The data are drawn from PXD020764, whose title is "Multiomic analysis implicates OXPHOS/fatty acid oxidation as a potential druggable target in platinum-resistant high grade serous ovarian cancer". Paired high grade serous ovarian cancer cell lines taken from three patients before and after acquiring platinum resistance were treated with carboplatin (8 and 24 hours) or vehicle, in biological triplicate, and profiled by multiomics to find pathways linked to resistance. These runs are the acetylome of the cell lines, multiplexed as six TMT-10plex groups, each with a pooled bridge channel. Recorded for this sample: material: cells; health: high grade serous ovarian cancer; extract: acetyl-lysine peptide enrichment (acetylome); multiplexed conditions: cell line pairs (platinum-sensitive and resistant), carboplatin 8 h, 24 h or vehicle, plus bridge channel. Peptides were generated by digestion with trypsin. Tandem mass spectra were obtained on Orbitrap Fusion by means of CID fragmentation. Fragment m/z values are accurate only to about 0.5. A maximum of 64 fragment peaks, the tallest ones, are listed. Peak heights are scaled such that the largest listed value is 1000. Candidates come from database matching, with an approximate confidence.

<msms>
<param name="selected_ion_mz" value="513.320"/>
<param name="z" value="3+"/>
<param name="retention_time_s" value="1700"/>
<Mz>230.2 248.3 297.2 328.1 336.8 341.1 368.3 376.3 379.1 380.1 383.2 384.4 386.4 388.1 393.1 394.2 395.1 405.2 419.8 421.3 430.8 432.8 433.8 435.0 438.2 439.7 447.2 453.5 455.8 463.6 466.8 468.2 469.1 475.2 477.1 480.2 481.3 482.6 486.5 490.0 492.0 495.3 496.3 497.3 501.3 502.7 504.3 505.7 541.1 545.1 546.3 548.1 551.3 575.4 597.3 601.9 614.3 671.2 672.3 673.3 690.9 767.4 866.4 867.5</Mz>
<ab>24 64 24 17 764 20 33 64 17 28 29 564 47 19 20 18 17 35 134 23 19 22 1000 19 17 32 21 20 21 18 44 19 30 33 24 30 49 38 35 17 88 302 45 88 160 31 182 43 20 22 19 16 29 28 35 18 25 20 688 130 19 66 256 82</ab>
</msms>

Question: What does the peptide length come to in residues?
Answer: Residues: 10.

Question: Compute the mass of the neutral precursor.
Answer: It comes to 1536.938 Da, via (m/z − 1.00728) × 3.

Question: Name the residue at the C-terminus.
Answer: Lysine, K.

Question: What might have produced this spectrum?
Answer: [TMT6plex]-APAQK[Acetyl]VPAQK[TMT6plex] (almost certain)

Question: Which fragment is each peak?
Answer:
376.3,y1
504.3,y2
575.4,y3
672.3,y4
336.8,y4++
386.4,y5++
597.3,b4
767.4,b5
384.4,b5++
866.4,b6
433.8,b6++
380.1,b2-H2O
673.3,y4 isotope
867.5,b6 isotope